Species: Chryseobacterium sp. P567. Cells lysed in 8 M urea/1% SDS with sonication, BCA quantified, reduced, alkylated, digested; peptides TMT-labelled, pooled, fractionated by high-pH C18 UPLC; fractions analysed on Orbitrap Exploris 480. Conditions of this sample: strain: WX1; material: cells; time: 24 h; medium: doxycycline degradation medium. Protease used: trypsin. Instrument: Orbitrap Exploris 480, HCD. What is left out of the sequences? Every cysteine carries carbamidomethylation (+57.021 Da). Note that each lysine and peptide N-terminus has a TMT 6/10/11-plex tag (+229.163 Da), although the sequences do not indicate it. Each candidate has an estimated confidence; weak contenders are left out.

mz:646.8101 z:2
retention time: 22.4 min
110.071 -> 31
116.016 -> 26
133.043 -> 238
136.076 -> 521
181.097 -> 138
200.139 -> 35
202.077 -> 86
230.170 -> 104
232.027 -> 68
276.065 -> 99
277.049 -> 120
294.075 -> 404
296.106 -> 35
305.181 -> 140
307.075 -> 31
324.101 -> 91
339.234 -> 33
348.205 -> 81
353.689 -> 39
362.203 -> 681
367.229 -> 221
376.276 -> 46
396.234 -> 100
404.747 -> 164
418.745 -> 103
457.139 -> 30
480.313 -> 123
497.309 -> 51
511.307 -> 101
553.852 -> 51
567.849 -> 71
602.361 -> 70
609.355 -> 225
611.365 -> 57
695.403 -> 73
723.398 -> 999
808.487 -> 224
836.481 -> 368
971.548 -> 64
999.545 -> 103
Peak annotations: 294.075: y2 +CD, 457.139: y3 +Y, 367.229: b1 +H, 480.313: b2 +L, 609.355: b3 +E, 723.398: b4 +N, 362.203: b4^2, 836.481: b5 +I, 418.745: b5^2, 999.545: b6 +Y, 276.065: y2-H2O, 353.689: b4-NH3^2, 339.234: a1, 695.403: a4, 808.487: a5, 971.548: a6, 296.106: int. YC-CO, 324.101: int. YC, 110.071: immonium H, 133.043: immonium C(cam), 136.076: immonium Y, 230.170: intact tag
Matches:
1. HLENIYCD, almost certain, 99%
Chemical formula: C53[13C]4H86N13[15N]O18S; Theoretical neutral mass: 1291.6070 Da; Precursor error: -1.0 ppm; Matched intensity: 77%; Bond coverage: 6 of 7; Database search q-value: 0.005; Measured neutral mass: 1291.606 Da; Specificity: one end was not made by the enzyme; Stretches of unproven order: C7-D8